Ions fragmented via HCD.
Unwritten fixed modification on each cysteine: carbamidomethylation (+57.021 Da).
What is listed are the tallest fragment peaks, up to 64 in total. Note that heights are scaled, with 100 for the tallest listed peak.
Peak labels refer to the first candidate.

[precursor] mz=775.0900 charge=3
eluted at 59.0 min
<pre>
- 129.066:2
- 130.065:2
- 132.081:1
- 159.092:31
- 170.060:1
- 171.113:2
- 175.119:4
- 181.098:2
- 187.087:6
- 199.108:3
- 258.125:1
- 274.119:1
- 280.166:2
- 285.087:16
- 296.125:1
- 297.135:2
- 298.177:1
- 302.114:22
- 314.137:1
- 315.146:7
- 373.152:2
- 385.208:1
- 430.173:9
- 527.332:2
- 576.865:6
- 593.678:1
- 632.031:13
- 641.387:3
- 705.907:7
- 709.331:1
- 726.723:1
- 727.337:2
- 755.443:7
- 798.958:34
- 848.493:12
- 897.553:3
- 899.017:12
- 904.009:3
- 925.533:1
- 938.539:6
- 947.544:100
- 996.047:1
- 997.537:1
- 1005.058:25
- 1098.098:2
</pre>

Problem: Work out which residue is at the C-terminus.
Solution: Arginine [R].

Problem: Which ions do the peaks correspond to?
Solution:
175.119,y1
897.553,y8
527.332,y9^2
576.865,y10^2
641.387,y11^2
705.907,y12^2
755.443,y13^2
798.958,y14^2
848.493,y15^2
899.017,y16^2
947.544,y17^2
1005.058,y18^2
1098.098,y19^2
129.066,b2
315.146,b3
430.173,b4
727.337,b7
938.539,y17-18^2
996.047,y18-18^2
297.135,b3-18
709.331,b7-18
171.113,PT-28 internal
181.098,PT-18 internal
199.108,PT internal
258.125,AW internal
274.119,WD-28 internal
280.166,PTV-18 internal
296.125,DPT-18 internal
298.177,PTV internal
302.114,WD internal
314.137,DPT internal
373.152,AWD internal
385.208,PTVS internal
159.092,imm W

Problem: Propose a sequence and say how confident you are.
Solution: {"GAWDPTVSVEEVRPQITALVR": 0.99}

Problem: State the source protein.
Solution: Glutathione peroxidase 7 (GPX7, Q96SL4), residues 157 to 177.

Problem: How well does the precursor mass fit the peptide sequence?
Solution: The m/z should be 775.0850 in theory, so the error is +6.4 ppm.

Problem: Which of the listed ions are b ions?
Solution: b2, b3, b4 and b7.